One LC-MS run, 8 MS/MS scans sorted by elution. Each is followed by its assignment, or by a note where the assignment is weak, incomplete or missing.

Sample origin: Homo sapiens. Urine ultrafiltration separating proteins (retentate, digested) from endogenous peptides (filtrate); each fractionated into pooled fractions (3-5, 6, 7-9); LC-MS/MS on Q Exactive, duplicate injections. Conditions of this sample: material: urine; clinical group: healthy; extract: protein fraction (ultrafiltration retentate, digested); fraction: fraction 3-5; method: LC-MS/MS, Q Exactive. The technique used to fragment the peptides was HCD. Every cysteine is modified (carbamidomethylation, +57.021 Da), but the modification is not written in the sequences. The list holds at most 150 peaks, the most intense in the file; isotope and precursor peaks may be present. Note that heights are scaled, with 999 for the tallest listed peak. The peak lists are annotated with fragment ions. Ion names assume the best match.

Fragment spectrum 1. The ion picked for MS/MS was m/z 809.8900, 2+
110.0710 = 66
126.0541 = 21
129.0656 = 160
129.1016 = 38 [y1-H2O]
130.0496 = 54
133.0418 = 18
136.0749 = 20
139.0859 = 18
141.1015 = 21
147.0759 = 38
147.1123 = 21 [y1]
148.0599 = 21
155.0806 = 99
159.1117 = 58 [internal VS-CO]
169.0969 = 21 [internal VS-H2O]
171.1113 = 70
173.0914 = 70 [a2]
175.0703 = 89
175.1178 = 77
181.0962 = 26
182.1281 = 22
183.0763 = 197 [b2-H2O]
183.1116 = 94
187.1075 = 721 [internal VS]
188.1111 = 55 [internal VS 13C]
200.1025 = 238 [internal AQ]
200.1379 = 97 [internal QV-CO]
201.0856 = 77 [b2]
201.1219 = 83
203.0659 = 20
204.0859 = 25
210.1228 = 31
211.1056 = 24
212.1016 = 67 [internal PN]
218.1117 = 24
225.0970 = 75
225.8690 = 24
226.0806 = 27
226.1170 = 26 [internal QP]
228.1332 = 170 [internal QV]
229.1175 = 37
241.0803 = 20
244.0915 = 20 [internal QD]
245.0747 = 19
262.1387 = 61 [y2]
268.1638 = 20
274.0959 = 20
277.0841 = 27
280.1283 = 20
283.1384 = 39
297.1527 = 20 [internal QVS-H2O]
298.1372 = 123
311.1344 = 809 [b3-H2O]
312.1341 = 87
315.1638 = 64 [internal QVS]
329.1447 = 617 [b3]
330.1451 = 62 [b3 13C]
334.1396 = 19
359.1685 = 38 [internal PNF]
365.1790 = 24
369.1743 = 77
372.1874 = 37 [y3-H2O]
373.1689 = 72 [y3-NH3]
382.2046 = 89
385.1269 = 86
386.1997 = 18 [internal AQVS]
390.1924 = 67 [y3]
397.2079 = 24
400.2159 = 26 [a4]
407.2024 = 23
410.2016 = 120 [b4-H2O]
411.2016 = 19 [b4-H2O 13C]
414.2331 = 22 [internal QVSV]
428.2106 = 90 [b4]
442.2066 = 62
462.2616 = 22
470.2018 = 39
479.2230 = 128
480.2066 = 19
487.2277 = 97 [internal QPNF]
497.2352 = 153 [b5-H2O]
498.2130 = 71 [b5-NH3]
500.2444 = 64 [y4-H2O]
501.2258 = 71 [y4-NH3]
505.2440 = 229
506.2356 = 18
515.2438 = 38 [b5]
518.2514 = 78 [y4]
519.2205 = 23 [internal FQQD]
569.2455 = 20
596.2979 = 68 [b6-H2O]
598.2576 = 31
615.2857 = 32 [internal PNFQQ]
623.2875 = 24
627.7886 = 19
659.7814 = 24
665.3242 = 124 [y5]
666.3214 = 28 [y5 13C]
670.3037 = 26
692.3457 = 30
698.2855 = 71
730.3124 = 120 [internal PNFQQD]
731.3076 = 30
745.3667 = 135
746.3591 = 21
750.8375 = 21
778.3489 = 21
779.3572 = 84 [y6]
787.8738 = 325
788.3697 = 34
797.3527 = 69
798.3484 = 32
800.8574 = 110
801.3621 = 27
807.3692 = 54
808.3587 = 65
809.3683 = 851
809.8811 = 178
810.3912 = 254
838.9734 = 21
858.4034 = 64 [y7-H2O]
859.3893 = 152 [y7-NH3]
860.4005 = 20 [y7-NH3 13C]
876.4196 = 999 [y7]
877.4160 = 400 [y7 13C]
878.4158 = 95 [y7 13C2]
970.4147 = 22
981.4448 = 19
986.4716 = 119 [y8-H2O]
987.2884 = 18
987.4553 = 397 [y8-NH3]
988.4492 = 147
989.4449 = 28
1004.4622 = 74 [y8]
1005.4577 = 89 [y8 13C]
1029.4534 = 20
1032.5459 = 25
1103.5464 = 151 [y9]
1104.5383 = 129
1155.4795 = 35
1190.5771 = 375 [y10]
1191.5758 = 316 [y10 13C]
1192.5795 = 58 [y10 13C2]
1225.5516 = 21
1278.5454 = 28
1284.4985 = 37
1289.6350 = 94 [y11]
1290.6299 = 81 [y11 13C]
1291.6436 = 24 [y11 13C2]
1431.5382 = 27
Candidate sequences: {"EAQVSVQPNFQQDK at M+1": "highly likely"}
Molecular formula: C69H108N20O25
Species: Homo sapiens

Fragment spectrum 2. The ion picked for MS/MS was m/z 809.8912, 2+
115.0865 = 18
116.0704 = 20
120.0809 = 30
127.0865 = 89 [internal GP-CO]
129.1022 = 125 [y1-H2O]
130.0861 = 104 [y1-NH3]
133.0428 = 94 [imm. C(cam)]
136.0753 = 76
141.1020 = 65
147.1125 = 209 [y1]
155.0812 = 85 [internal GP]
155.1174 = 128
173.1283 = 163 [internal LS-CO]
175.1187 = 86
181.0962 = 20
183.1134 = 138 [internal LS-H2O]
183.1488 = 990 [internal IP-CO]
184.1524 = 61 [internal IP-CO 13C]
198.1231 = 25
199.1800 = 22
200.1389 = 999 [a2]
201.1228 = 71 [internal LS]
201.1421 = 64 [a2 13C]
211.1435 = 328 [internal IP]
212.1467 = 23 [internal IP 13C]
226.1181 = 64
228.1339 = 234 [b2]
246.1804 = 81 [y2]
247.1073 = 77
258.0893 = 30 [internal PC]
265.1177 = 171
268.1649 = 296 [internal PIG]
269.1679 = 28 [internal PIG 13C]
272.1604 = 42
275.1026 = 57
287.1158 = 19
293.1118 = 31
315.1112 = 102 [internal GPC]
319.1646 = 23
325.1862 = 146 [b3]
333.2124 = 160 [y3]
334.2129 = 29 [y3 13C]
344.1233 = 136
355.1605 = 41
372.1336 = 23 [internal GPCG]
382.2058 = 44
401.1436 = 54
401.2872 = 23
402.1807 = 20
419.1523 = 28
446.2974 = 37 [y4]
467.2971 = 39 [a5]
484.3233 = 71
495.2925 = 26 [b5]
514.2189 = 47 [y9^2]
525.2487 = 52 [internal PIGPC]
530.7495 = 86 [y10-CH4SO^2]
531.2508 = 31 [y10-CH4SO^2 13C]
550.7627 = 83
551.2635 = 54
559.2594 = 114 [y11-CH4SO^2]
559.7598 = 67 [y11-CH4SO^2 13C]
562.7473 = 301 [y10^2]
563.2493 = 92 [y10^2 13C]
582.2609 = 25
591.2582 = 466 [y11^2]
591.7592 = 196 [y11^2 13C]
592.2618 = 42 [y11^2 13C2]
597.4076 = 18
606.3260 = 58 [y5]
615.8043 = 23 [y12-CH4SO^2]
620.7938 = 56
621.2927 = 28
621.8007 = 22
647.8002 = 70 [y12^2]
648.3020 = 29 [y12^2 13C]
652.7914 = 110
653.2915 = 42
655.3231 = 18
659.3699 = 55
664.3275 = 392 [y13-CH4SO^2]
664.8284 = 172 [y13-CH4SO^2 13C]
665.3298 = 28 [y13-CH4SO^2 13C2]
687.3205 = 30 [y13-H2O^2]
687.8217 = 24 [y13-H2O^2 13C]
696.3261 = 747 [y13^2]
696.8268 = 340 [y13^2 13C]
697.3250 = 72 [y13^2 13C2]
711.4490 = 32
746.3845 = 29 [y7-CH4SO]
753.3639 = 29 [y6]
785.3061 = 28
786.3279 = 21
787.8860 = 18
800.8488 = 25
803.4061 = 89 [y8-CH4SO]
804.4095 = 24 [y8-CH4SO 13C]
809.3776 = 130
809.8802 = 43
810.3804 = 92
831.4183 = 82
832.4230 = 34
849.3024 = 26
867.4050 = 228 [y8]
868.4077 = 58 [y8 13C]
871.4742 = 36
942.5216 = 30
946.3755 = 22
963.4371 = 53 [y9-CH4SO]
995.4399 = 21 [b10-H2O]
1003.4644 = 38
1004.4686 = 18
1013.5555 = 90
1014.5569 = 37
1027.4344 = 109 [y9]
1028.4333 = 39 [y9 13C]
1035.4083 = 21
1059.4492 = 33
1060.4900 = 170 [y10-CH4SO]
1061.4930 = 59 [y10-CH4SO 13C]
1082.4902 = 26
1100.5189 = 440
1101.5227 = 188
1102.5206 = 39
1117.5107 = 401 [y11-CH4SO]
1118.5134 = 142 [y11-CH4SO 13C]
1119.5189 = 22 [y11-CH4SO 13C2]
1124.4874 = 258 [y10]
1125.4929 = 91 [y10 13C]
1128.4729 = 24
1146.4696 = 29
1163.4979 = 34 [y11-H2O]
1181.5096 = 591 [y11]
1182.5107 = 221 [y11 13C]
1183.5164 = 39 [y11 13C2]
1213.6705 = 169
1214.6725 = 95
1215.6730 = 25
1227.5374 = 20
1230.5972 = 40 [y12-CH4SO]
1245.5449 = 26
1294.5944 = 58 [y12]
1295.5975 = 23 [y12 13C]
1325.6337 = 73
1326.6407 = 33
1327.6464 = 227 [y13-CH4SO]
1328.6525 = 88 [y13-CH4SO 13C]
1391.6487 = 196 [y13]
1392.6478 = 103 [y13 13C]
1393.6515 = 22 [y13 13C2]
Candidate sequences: {"NIPIGPCGGM[Oxidation]CLSVK": "almost certain"}
Molecular formula: C67H115N19O21S3
Species: Homo sapiens

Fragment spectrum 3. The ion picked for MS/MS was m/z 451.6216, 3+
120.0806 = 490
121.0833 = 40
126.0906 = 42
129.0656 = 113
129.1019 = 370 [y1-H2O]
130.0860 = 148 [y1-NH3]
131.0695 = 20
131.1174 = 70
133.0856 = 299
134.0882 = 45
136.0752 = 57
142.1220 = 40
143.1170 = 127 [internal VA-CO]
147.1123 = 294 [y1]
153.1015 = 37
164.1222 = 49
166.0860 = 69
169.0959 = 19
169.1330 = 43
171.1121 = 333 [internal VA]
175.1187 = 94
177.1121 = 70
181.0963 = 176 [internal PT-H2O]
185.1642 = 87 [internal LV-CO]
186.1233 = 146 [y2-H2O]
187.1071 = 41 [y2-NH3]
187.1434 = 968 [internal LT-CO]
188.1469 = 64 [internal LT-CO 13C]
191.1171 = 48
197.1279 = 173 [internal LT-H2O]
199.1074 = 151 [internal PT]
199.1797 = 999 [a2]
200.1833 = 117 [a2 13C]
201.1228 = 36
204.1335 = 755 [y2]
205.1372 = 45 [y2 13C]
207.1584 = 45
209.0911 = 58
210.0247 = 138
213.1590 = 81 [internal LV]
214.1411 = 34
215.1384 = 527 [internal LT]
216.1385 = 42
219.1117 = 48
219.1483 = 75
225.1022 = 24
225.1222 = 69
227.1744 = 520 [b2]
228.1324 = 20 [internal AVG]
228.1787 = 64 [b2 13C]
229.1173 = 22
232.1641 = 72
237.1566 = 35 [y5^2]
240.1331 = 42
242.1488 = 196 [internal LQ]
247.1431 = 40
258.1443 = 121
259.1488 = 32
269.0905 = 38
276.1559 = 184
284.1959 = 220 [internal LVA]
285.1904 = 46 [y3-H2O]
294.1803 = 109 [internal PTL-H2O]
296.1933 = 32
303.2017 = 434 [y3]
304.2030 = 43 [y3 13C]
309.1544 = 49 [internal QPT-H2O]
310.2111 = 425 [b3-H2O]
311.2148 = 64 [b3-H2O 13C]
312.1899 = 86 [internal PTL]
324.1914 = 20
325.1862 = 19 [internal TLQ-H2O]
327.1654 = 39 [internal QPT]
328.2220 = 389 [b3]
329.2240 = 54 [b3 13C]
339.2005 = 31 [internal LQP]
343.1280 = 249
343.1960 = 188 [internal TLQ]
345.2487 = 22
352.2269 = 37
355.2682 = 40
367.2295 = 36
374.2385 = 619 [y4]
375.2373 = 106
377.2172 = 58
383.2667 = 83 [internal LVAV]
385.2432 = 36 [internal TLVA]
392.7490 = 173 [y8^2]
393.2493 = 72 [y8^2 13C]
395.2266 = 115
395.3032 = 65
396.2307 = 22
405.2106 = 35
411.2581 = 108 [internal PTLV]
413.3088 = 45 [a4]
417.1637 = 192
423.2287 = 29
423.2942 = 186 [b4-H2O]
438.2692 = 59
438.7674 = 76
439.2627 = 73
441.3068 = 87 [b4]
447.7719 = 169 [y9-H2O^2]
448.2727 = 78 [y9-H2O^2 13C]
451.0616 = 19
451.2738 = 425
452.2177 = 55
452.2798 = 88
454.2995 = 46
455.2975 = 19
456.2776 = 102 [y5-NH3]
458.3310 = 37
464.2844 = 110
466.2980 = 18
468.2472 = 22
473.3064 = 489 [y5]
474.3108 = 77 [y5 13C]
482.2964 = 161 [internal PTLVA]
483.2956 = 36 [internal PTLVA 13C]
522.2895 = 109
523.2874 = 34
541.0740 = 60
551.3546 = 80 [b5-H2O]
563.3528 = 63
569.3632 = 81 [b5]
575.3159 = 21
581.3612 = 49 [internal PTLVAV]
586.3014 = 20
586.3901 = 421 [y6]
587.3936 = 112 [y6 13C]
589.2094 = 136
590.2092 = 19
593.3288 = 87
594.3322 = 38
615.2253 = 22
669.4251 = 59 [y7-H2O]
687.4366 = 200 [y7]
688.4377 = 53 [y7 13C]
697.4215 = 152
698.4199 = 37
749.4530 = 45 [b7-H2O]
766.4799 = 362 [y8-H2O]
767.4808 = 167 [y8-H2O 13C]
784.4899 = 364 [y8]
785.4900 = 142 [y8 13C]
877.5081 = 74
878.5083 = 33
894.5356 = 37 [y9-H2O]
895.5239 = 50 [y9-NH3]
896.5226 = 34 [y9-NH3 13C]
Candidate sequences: {"ILTLQPTLVAVGK": "almost certain"}
Molecular formula: C63H113N15O17
Species: Homo sapiens

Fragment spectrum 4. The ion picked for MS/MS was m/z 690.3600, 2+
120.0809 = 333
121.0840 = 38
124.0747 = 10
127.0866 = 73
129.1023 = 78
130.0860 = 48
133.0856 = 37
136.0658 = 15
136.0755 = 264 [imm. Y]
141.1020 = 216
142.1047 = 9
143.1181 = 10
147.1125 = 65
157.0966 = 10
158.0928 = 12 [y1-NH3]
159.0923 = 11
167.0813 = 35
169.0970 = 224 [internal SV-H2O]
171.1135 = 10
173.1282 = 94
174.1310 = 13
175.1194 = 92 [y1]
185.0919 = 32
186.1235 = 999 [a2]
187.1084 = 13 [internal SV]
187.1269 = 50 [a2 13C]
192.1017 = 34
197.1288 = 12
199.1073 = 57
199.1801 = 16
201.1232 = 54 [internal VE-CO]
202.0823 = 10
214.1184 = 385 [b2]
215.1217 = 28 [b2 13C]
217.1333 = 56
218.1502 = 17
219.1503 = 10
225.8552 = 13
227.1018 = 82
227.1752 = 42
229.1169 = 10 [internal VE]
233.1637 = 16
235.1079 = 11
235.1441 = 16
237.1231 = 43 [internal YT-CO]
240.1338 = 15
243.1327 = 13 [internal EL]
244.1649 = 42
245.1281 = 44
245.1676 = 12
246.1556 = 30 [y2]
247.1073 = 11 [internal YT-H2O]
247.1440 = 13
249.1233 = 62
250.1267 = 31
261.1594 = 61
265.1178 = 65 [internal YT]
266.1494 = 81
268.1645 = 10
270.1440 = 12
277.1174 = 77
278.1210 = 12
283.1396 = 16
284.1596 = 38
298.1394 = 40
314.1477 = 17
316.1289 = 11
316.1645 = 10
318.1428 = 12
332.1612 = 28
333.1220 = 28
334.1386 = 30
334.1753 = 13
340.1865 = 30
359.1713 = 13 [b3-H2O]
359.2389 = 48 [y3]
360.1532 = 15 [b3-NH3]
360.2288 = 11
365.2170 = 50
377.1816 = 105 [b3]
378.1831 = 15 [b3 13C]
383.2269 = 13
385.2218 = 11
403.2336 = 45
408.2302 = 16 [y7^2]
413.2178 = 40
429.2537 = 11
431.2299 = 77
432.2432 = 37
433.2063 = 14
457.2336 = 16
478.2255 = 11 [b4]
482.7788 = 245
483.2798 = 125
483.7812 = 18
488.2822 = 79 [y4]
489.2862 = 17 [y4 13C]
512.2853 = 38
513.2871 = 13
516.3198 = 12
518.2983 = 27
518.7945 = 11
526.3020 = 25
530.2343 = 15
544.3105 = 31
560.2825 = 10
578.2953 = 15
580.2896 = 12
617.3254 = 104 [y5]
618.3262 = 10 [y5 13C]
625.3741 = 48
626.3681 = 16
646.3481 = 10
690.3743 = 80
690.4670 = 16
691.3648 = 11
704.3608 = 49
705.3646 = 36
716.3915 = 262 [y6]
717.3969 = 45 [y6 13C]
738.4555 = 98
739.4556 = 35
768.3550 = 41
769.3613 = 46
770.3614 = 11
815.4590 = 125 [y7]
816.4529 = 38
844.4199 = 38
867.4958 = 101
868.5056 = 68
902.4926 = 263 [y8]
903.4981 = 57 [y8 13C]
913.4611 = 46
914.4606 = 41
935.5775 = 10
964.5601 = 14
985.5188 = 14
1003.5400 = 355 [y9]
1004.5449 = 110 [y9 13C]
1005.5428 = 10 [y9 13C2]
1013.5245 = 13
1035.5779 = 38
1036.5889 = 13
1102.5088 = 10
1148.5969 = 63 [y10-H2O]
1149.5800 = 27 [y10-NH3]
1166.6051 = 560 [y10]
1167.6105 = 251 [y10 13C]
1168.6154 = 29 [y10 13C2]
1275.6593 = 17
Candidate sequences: {"NVYTSVVEELAR": "almost certain"}
Molecular formula: C60H98N16O21
Species: Homo sapiens

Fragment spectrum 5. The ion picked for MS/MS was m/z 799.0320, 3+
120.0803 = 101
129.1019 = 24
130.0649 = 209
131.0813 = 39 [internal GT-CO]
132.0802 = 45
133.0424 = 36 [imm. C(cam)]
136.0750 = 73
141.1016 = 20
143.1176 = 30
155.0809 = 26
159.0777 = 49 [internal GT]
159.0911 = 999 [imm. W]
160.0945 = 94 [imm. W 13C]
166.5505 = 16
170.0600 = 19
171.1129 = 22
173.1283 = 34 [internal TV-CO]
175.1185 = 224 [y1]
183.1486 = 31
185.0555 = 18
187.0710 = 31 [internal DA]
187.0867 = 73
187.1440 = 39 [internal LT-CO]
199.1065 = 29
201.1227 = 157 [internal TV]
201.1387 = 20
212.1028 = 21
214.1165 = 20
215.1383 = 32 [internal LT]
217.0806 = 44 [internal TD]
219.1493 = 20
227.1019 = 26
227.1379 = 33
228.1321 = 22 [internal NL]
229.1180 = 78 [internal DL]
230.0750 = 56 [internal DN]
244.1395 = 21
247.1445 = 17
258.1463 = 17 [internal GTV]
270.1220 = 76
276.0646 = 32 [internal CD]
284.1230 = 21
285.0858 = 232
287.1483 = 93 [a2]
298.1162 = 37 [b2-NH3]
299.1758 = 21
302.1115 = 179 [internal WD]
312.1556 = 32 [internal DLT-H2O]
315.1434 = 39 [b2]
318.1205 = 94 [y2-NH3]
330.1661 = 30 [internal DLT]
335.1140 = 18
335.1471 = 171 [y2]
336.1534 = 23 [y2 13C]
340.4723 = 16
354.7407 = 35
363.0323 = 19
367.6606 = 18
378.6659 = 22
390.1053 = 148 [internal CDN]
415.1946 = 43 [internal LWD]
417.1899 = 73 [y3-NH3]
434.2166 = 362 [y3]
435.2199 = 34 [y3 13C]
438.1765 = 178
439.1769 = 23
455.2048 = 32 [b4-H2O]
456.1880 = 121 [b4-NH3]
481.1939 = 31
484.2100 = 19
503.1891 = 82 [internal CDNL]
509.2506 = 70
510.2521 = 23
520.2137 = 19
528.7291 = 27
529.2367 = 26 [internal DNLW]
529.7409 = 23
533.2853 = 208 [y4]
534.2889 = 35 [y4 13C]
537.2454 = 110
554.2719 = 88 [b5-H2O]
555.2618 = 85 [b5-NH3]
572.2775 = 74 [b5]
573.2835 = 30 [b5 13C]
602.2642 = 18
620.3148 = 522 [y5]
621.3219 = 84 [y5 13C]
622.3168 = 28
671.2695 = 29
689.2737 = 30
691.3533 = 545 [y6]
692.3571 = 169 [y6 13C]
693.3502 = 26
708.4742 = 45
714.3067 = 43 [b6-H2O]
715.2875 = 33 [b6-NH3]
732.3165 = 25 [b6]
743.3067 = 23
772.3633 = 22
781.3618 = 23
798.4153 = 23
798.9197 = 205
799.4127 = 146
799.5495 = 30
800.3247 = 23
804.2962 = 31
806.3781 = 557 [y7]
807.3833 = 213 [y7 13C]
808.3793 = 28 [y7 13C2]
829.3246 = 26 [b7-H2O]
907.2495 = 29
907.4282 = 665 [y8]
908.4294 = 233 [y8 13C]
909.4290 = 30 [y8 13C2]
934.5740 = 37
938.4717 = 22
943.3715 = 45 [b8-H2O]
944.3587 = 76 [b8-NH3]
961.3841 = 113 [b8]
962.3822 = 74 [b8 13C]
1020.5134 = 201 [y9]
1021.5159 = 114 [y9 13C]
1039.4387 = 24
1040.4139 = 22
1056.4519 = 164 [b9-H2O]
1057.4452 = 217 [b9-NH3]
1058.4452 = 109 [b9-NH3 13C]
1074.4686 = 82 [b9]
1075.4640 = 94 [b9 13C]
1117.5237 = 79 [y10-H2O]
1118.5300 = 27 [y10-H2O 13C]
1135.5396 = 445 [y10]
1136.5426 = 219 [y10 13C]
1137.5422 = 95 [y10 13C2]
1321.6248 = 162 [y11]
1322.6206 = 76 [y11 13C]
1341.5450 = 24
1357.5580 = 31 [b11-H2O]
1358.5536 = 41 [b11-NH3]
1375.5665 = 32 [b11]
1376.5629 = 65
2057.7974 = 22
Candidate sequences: {"QWGTVCDNLWDLTDASVVCR": "almost certain"}
Molecular formula: C102H155N29O34S2
Species: Homo sapiens

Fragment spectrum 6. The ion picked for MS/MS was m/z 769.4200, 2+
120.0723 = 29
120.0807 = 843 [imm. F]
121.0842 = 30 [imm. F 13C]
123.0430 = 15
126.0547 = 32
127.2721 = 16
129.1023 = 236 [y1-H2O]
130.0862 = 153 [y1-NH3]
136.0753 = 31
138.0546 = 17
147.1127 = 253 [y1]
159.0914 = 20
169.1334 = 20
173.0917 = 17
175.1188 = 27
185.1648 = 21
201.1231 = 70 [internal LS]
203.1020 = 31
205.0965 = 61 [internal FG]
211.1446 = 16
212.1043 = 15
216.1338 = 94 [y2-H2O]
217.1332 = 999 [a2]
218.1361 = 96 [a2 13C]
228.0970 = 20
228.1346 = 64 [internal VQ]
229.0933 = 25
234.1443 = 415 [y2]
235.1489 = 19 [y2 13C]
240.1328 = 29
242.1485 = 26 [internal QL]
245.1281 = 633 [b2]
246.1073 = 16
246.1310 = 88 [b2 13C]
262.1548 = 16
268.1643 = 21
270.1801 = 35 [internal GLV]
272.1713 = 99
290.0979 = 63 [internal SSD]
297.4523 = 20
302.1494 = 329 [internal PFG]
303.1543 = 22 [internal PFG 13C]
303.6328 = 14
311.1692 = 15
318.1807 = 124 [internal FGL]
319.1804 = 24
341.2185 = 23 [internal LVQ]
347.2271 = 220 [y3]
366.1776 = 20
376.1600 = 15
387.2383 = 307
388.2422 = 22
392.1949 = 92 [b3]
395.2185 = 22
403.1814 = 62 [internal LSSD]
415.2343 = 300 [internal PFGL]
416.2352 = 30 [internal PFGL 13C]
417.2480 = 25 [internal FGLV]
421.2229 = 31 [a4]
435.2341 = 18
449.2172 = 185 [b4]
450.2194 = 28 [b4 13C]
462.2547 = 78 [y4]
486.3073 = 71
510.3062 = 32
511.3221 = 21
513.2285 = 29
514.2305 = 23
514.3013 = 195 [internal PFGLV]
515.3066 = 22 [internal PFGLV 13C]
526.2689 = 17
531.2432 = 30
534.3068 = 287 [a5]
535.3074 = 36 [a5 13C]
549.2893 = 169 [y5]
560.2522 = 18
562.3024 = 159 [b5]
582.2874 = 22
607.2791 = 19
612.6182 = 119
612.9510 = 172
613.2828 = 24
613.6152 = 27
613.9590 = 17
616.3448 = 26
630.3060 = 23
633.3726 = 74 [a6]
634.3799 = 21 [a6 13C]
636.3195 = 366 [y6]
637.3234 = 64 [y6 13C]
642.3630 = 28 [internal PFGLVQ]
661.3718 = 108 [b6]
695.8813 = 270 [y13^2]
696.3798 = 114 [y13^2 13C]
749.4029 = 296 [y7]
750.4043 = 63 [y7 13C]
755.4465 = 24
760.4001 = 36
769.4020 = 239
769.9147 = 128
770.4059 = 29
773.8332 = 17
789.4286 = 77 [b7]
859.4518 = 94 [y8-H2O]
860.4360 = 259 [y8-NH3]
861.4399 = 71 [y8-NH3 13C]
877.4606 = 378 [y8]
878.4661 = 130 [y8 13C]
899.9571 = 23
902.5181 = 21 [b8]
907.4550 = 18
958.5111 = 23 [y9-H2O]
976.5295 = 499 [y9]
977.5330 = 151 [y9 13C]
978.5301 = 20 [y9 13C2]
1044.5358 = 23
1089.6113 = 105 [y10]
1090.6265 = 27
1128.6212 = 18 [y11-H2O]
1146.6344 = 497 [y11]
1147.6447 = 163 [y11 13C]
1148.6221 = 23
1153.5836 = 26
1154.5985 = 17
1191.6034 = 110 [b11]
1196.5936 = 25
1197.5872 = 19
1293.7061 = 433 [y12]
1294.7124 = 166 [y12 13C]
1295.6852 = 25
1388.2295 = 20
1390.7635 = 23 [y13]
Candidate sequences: {"FPFGLVQLSSDLSK": "almost certain"}
Molecular formula: C72H112N16O21
Species: Homo sapiens

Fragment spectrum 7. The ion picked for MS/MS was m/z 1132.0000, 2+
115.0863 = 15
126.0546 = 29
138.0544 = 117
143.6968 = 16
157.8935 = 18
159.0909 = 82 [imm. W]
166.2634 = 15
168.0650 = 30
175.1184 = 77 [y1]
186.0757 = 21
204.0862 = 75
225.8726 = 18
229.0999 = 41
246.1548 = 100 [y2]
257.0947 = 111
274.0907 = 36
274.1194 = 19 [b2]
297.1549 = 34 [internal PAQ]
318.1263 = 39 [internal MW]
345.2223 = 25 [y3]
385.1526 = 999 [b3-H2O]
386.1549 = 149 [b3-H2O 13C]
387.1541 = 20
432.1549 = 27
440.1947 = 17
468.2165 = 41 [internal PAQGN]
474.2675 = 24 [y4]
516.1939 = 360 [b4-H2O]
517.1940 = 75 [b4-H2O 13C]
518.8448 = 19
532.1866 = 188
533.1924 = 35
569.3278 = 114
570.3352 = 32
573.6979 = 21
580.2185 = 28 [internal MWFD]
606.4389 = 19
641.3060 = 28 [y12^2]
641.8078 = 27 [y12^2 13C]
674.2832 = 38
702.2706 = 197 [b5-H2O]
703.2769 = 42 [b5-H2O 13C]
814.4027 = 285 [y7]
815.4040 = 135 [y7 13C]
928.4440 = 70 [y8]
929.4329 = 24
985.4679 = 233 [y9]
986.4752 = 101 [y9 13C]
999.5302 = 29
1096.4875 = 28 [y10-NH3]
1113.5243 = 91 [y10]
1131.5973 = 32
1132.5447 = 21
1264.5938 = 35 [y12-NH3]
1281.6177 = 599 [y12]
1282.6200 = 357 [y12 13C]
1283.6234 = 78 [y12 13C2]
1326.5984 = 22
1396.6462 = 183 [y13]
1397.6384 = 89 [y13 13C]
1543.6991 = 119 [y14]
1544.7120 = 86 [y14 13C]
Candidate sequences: {"CIQ[Deamidated]MWFDPAQGNPNEEVAR": "more likely than not", "CIQMWFDPAQGNPNEEVAR at M+1": "less likely"}
The 1 Da shift has two readings: isotope or deamidation.
Species: Homo sapiens

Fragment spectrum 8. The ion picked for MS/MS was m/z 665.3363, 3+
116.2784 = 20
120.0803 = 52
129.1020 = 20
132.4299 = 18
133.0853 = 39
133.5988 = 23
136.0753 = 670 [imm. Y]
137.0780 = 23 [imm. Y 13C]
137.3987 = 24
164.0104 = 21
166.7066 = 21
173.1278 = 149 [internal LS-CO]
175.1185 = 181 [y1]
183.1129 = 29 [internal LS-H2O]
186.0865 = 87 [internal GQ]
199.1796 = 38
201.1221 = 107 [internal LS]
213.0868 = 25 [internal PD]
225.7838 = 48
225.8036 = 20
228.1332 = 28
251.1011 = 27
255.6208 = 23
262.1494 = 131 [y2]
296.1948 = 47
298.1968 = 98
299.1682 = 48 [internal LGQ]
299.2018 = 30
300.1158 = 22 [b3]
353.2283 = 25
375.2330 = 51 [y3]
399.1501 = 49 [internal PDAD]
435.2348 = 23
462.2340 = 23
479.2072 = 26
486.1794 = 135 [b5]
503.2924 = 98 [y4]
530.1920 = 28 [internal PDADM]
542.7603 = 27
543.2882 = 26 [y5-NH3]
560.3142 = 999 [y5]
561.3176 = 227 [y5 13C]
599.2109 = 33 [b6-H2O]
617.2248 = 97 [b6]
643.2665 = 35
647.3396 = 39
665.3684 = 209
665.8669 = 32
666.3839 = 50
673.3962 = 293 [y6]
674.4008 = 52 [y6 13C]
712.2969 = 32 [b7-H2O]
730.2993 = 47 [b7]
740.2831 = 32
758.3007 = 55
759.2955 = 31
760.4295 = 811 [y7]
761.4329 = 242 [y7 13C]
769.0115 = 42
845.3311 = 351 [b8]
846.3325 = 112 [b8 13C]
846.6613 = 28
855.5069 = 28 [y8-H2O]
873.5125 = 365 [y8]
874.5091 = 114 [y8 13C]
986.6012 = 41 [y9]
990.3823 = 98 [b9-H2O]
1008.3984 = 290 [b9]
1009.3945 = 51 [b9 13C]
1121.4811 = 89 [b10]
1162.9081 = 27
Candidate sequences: {"SPDADMLDYLLSLGQISR": "almost certain"}
Molecular formula: C86H140N22O30S
Species: Homo sapiens